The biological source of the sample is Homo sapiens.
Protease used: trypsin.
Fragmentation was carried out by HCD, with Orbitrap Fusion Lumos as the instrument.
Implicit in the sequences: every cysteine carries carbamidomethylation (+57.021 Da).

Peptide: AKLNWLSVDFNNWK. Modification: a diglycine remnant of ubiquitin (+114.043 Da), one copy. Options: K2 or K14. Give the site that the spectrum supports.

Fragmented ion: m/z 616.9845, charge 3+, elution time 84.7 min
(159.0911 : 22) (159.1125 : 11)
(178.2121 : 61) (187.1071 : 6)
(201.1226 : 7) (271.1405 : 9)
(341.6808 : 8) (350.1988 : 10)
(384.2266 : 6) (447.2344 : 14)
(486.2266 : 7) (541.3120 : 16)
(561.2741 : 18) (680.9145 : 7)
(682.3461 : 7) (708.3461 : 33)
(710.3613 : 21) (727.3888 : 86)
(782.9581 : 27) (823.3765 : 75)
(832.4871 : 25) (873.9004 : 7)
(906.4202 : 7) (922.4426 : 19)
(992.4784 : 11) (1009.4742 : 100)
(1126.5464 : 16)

K2 carries the modification: AK[GG]LNWLSVDFNNWK. With the modification on K2 there is a fit to b5 at 727.3888, y6 at 823.3765 and y8 at 1009.4742; with it on K14 there is not.

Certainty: almost certain
Peak assignments: 159.0911 -> W immonium; 159.1125 -> SV-28 internal; 187.1071 -> SV internal; 201.1226 -> LS internal; 447.2344 -> y3; 541.3120 -> b4; 561.2741 -> y4; 708.3461 -> y5; 710.3613 -> b5-17; 727.3888 -> b5; 823.3765 -> y6; 922.4426 -> y7; 1009.4742 -> y8